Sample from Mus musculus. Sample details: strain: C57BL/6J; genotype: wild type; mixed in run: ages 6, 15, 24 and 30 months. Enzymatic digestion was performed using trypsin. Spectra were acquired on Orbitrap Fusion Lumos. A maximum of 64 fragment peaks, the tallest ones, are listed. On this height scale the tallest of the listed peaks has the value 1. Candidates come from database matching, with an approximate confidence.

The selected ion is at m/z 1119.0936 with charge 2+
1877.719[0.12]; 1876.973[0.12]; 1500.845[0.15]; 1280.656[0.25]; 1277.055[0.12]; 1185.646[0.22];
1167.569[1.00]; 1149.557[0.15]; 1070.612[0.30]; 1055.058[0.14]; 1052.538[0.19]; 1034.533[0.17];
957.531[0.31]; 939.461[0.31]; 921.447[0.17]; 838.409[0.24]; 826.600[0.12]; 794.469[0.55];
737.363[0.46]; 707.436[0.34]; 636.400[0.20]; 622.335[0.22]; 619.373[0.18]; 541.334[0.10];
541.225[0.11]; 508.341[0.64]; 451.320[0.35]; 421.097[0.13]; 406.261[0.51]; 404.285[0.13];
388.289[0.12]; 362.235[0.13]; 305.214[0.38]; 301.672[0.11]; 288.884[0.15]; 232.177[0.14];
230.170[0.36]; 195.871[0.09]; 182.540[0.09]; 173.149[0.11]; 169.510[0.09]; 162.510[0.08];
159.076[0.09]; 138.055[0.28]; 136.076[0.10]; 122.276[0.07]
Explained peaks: 136.076: imm(Y), 159.076: int. SA, 305.214: cleaved tag, 406.261: b1+, 451.320: y1+, 508.341: y2+, 619.373: y3-NH3+, 622.335: b3+, 636.400: y3+, 707.436: y4+, 737.363: b4+, 794.469: y5+, 838.409: b5+, 921.447: b6-H2O+, 939.461: b6+, 957.531: y6+, 1034.533: b7-H2O+, 1052.538: b7+, 1070.612: y7+, 1149.557: b8-H2O+, 1167.569: b8+, 1185.646: y8+, 1280.656: b9+
Rank 1: (tmtpro)-TTDDTTIDIYSAQGK(tmtpro) (confidence 0.99)
Mods: a TMTpro tag on the N-terminus and a TMTpro tag on K15; Molecular formula: C84[13C]14H159N19[15N]4O35; Monoisotopic mass: 2236.1720 Da; Intensity explained: 71%; Bonds covered: 13 of 14; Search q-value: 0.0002; Measured neutral mass: 2236.173 Da; Order taken from the database: T2-D3